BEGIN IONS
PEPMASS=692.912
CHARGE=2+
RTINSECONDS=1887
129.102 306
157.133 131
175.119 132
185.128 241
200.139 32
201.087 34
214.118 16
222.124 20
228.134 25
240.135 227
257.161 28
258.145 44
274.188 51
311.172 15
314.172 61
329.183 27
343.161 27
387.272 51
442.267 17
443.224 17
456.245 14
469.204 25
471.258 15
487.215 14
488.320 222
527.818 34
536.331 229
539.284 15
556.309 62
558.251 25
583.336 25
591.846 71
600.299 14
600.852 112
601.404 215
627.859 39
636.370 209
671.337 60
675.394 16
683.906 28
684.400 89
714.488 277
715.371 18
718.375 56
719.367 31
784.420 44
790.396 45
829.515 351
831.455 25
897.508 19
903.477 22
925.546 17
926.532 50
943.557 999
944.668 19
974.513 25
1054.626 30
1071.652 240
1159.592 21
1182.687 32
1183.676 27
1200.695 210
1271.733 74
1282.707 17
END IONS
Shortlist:
* IAEKNDLITLVR - 99%
Modified residues: none
Elemental formula: C61H109N17O19
Theoretical neutral mass: 1383.8086 Da
Share of listed intensity explained: 86%
From protein: ornithine aminotransferase (Fjoh_4657, A5FAX1)
Residues the ladder does not order: none
Fragment ions: y1 = 175.119; y2 = 274.188; y3 = 387.272; y4 = 488.320; y5 = 601.404; y6 = 714.488; y7 = 829.515; y8 = 943.557; y9 = 1071.652; y9^2 = 536.331; y10 = 1200.695; y10^2 = 600.852; y11 = 1271.733; y11^2 = 636.370; b2 = 185.128; b3 = 314.172; b4 = 442.267; b5 = 556.309; b6 = 671.337; b7 = 784.420; b8 = 897.508; y2-NH3 = 257.161; y8-H2O = 925.546; y8-NH3 = 926.532; y9-NH3 = 1054.626; y9-NH3^2 = 527.818; y10-H2O = 1182.687; y10-NH3 = 1183.676; y10-H2O^2 = 591.846; y11-NH3^2 = 627.859; b5-NH3 = 539.284; a2 = 157.133; precursor-H2O^2 = 683.906; precursor-NH3^2 = 684.400; int AE = 201.087; int EK-H2O = 240.135; int EK = 258.145; int AEK-H2O = 311.172; int AEK = 329.183; int NDL = 343.161; int AEKN = 443.224; int NDLI = 456.245; int KNDL = 471.258; int EKND = 487.215

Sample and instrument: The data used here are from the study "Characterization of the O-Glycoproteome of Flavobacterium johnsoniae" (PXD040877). The sample under study is from Flavobacterium johnsoniae UW101. Sample details: strain: UW101; extract: SDS-PAGE gel bands, trypsin digest. Proteins were subjected to digestion with trypsin. Acquisition instrument: Orbitrap Fusion Lumos.